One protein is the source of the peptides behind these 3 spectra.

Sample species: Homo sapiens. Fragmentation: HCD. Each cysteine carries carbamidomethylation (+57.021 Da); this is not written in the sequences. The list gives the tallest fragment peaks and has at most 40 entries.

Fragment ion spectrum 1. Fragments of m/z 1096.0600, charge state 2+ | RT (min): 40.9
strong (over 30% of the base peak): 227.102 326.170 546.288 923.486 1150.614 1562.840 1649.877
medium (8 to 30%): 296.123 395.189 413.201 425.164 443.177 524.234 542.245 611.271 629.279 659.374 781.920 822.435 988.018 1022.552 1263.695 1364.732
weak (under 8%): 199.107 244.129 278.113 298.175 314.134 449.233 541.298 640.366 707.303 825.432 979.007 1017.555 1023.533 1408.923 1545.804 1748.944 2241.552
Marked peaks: 449.233: y4+, 546.288: y5+, 659.374: y6+, 822.435: y7+, 923.486: y8+, 1022.552: y9+, 1150.614: y10+, 1263.695: y11+, 1364.732: y12+, 1562.840: y14+, 781.920: y14++, 1649.877: y15+, 825.432: y15++, 1748.944: y16+, 988.018: y18++, 314.134: b3+, 443.177: b4+, 542.245: b5+, 629.279: b6+, 1545.804: y14-NH3+, 979.007: y18-H2O++, 296.123: b3-H2O+, 425.164: b4-H2O+, 524.234: b5-H2O+, 611.271: b6-H2O+, 199.107: internal PT, 227.102: internal PE, 298.175: internal LPS, 326.170: internal PEV, 413.201: internal SPEV, 541.298: internal PTTIQ, 640.366: internal PTTIQV
Top candidate: Q[Deamidated]SPEVSPTTIQVTYLPSSQK (0.99)

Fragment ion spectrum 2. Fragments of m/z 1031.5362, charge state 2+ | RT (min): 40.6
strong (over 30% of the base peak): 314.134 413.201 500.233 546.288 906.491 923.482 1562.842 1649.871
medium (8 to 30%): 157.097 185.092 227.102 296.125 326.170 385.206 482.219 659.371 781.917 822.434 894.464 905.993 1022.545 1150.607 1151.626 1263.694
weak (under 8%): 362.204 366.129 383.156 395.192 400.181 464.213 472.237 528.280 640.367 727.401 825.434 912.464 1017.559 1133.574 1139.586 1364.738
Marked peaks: 362.204: y3+, 546.288: y5+, 659.371: y6+, 822.434: y7+, 923.482: y8+, 1022.545: y9+, 1150.607: y10+, 1263.694: y11+, 1364.738: y12+, 1562.842: y14+, 781.917: y14++, 1649.871: y15+, 825.434: y15++, 185.092: b2+, 314.134: b3+, 413.201: b4+, 500.233: b5+, 912.464: b9+, 1139.586: b11+, 528.280: y5-H2O+, 1133.574: y10-NH3+, 296.125: b3-H2O+, 395.192: b4-H2O+, 482.219: b5-H2O+, 894.464: b9-H2O+, 157.097: a2+, 385.206: a4+, 472.237: a5+, 227.102: internal PE, 326.170: internal PEV, 400.181: internal PSSQ, 640.367: internal PTTIQV
Top candidate: SPEVSPTTIQVTYLPSSQK (0.99)

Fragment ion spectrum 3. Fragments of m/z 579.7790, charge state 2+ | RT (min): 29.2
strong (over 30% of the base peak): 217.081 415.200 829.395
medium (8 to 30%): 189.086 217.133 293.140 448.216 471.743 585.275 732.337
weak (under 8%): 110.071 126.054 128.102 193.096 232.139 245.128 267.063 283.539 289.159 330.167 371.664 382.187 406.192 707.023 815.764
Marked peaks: 232.139: y2+, 448.216: y4+, 585.275: y5+, 293.140: y5++, 732.337: y6+, 829.395: y7+, 415.200: y7++, 471.743: y8++, 217.081: b2+, 330.167: b3+, 406.192: y7-H2O++, 189.086: a2+, 217.133: internal PF-CO, 245.128: internal PF, 382.187: internal PFH, 110.071: imm H
Top candidate: SEIPFHSEGR (0.99)

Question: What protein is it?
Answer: Protein C1orf43 (C1orf43, Q9BWL3).

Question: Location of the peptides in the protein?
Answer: SEIPFHSEGR (113-122), QSPEVSPTTIQVTYLPSSQK (210-229), SPEVSPTTIQVTYLPSSQK (211-229).

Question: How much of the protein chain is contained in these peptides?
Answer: The coverage comes to 30 of 253 residues, or 12%.